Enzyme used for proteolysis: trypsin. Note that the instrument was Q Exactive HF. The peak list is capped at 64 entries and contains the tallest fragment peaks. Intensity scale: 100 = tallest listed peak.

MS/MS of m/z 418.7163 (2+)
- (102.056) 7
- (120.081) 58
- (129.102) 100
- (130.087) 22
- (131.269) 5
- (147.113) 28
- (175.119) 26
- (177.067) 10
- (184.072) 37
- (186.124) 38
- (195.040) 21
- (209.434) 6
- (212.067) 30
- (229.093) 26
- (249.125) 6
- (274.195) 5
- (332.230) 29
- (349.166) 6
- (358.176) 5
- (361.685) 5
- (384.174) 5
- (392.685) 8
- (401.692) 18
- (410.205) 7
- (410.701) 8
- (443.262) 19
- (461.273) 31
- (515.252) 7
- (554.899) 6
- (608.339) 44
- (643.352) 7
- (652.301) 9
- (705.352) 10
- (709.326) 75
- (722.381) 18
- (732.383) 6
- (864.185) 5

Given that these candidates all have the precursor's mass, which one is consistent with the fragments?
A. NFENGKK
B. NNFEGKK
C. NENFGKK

Select B (NNFEGKK).

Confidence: 99%
Marked peaks: 147.113 [y1], 332.230 [y3], 461.273 [y4], 608.339 [y5], 722.381 [y6], 229.093 [b2], 129.102 [y1-H2O], 130.087 [y1-NH3], 443.262 [y4-H2O], 705.352 [y6-NH3], 212.067 [b2-NH3], 410.205 [p-NH3++], 186.124 [int. GK], 102.056 [imm(E)], 120.081 [imm(F)]